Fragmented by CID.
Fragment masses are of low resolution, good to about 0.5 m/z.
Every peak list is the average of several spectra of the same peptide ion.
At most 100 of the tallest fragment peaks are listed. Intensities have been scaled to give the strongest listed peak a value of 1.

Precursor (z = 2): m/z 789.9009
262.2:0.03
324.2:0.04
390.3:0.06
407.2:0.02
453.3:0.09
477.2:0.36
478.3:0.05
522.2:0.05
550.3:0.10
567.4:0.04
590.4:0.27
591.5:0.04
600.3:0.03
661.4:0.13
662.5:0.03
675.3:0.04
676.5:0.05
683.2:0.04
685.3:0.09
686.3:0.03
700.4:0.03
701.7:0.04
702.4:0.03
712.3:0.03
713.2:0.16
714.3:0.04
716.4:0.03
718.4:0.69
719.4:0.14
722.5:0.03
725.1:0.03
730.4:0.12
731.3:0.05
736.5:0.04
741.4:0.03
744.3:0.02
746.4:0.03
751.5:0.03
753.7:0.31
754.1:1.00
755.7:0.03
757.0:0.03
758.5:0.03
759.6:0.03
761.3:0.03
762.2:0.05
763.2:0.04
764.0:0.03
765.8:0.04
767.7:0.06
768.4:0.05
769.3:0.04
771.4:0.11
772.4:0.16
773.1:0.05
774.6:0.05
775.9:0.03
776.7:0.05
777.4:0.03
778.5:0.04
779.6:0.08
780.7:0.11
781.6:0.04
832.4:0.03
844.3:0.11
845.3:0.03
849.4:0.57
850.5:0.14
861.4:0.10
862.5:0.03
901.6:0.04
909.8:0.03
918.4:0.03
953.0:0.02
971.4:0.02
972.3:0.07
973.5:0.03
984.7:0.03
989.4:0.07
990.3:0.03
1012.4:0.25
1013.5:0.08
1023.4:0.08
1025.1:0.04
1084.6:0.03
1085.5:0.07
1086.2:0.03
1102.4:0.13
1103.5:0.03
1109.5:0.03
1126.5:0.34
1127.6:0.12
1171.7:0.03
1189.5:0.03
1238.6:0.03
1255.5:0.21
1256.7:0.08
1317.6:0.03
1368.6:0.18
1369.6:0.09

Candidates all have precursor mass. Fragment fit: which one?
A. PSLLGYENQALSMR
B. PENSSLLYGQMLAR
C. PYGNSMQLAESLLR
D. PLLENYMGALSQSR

The answer is PLLENYMGALSQSR, option D. The b and y ions that match come to 1 for A, 4 for B, 2 for C and 23 for D.

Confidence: 99%
Explained peaks:
718.4 y7
849.4 y8
477.2 y4
1126.5 y10
590.4 y5
1012.4 y9
1255.5 y11
1368.6 y12
713.2 b6-17
850.5 y8 M+1
719.4 y7 M+1
661.4 y6
1102.4 b10
1127.6 y10 M+1
730.4 b6
780.7 precursor-18^2
844.3 b7-17
550.3 b5-17
861.4 b7
1369.6 y12 M+1
453.3 b4
685.3 y12^2
1013.5 y9 M+1
1256.7 y11 M+1
1085.5 b10-17
989.4 b9
390.3 y3
478.3 y4 M+1
731.3 b6 M+1
591.5 y5 M+1
567.4 b5
324.2 b3
714.3 b6-17 M+1
1084.6 b10-18
702.4 a6
845.3 b7-17 M+1
262.2 y2
990.3 b9 M+1
918.4 b8
662.5 y6 M+1
700.4 y7-18
1189.5 b11
712.3 b6-18
1103.5 b10 M+1
1317.6 b12
1238.6 y11-17
862.5 b7 M+1
832.4 y8-17
1109.5 y10-17
971.4 b9-18